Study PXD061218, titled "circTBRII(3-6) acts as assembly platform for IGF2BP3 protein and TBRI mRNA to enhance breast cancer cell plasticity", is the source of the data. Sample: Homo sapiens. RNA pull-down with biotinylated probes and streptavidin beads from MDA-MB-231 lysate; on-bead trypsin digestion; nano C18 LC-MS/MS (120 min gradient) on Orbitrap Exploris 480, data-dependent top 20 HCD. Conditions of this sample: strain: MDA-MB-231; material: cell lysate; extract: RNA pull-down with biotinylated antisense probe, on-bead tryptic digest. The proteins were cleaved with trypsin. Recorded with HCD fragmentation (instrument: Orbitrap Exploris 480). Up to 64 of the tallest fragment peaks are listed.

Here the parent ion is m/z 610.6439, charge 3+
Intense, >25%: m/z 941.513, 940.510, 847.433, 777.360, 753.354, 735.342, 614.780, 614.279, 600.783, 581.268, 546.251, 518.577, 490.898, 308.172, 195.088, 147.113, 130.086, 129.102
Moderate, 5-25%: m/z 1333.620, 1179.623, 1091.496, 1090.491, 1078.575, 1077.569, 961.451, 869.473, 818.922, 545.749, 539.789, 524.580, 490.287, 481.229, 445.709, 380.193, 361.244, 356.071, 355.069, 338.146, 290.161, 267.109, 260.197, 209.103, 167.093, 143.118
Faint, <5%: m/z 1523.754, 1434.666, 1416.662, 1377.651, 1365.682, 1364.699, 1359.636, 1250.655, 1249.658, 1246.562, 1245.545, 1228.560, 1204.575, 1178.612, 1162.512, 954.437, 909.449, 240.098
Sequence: HGIGTDATHAEHIETIK
Probability correct: 99%
Chemical formula: C78H124N24O27
Monoisotopic mass: 1828.9068 Da
Bond coverage: 13 of 16
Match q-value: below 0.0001
From protein: DNA topoisomerase 3-alpha (TOP3A, Q13472)
Residues: 530-546
Precursor neutral mass: 1828.910 Da
Stretches of unproven order: H1-G2, G4-D6
Fragment matches: {"y1-H2O": 129.102, "y1-NH3": 130.086, "y1": 147.113, "a2": 167.093, "b2": 195.088, "internal HA": 209.103, "y2": 260.197, "internal EH": 267.109, "b3-H2O": 290.161, "b3": 308.172, "internal HAE": 338.146, "y3": 361.244, "internal EHI": 380.193, "b9(2+)": 445.709, "b10(2+)": 481.229, "y4": 490.287, "b11(2+)": 545.749, "b11(2+) isotope": 546.251, "b6": 581.268, "b12(2+)": 614.279, "b14(2+)": 735.342, "b8": 753.354, "y7": 869.473, "y8": 940.510, "y8 isotope": 941.513, "b10": 961.451, "y9": 1077.569, "y9 isotope": 1078.575, "b11": 1090.491, "b11 isotope": 1091.496, "y10": 1178.612, "y11": 1249.658, "y11 isotope": 1250.655}